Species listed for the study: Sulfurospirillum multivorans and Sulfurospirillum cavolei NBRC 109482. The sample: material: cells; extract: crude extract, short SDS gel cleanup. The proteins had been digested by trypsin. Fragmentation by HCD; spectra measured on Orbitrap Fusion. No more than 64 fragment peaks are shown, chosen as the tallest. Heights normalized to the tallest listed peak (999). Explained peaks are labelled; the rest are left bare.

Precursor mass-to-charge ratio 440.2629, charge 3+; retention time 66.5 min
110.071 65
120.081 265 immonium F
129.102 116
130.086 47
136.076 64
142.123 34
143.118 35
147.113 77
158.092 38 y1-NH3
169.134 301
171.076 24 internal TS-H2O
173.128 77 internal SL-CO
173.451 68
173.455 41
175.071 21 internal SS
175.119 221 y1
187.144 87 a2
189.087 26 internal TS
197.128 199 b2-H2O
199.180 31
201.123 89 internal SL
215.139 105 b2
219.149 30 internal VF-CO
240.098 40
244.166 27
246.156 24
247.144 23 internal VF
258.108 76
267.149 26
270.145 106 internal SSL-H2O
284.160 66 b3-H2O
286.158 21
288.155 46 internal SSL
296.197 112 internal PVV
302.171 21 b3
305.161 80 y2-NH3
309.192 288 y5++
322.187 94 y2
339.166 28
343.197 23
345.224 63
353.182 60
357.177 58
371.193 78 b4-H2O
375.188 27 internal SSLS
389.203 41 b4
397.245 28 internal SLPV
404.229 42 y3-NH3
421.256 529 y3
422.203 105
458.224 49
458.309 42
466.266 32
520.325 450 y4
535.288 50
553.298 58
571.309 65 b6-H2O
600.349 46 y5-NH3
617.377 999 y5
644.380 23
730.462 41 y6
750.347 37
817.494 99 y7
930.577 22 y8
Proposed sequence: ITSSLSLPVVFR (0.99)
Chemical formula: C61H103N15O17; Precursor mass error: +0.9 ppm; Intensity explained: 72%; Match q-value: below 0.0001; Protein: D-lactate dehydrogenase (cytochrome) (SMUL_0787, A0AA86DYV9); Position in protein: 62-73; Taxon: Sulfurospirillum multivorans